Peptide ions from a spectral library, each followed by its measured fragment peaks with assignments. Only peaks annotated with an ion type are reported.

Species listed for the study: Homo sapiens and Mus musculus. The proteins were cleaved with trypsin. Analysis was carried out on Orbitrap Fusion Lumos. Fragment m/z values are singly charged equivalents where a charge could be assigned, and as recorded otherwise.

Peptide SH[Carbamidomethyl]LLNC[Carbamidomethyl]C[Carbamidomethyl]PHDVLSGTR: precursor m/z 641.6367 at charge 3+
```
175.119  0.164 y_1
207.124  0.070 PH-CO internal
235.120  0.067 PH internal
254.125  0.106 a_2
264.110  0.086 b_2-H2O
275.083  0.056 NC[Carbamidomethyl] internal
282.121  1.000 b_2
308.174  0.061 y_6-NH3++
377.197  0.068 b_3-H2O
395.206  0.349 b_3
420.224  0.144 y_4
491.259  0.097 y_9++
508.290  0.093 b_4
533.308  0.128 y_5
622.333  0.202 b_5
632.376  0.343 y_6
646.275  0.056 b_10++
651.292  0.068 y_11++
708.320  0.090 y_12++
747.402  0.561 y_7
764.860  0.058 y_13++
821.405  0.057 y_14++
884.465  0.356 y_8
981.513  0.832 y_9
1141.561  0.099 y_10
1835.883  0.161 y_15
```
How sure: fairly high